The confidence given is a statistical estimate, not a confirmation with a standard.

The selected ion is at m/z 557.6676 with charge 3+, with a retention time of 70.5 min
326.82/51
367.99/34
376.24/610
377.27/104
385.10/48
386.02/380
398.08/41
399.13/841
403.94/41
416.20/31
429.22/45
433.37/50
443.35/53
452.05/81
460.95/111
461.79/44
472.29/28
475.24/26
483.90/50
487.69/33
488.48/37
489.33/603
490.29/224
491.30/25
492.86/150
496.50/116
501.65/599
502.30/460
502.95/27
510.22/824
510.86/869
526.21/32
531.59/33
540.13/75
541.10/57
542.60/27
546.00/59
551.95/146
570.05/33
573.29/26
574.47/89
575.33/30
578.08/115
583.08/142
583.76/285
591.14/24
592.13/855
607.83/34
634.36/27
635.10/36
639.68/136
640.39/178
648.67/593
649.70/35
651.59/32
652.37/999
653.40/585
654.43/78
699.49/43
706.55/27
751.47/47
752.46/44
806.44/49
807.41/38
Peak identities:
376.24 → y1 +K(+229.16)
489.33 → y2 +I
652.37 → y3 +Y
751.47 → y4 +V
429.22 → b2 +AK(+229.16)
806.44 → b5 +EFT
460.95 → b6++ +N
510.22 → b7++ +V
592.13 → b8++ +Y
648.67 → b9++ +I
583.08 → b8-H2O++
639.68 → b9-H2O++ or b9-NH3++
551.95 → precursor-H2O+++
377.27 → y1 isotope
490.29 → y2 isotope
Proposed peptides:
1) AK(+229.16)EFTNVYIK(+229.16): 0.99
Elemental formula: C73[13C]8H129N15[15N]2O20 | Precursor mass error: +0.0 ppm | Intensity explained: 47% | Backbone bonds with an ion: 6 of 9 | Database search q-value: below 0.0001 | Residues the ladder does not order: A1-K2, E3-T5

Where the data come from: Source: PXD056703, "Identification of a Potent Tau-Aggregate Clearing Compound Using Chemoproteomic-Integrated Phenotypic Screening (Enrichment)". Material from Homo sapiens was analysed. The sample was digested using trypsin. Spectra were recorded on Orbitrap Fusion Lumos using CID fragmentation. Fragment masses are of low resolution, good to about 0.5 m/z.